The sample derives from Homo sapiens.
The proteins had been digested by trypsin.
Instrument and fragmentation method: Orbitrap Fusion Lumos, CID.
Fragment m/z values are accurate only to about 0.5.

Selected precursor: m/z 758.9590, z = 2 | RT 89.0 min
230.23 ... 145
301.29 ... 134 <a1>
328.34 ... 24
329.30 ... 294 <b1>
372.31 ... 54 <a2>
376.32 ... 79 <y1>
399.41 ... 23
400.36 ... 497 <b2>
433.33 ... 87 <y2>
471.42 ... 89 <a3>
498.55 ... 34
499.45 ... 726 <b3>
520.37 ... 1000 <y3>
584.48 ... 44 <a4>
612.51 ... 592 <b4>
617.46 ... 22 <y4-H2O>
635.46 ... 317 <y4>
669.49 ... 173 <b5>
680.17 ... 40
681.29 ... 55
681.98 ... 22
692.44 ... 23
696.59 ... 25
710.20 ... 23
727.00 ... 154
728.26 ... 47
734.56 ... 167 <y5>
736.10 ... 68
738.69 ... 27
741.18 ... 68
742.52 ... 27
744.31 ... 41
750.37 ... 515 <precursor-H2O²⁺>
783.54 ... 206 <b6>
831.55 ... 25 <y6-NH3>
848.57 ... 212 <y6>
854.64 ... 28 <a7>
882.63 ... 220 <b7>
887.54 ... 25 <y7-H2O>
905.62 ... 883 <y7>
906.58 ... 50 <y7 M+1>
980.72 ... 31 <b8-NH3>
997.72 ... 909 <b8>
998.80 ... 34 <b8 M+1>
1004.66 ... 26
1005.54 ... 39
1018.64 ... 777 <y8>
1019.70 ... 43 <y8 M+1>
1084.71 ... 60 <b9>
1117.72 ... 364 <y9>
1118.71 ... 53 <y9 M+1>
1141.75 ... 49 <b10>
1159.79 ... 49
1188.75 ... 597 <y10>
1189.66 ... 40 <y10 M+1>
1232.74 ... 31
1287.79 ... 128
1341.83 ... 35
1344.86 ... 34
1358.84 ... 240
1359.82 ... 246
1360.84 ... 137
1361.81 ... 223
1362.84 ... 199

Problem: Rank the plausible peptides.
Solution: [TMT6plex]-VAVLGNVDSGK[TMT6plex] (confidence 99%)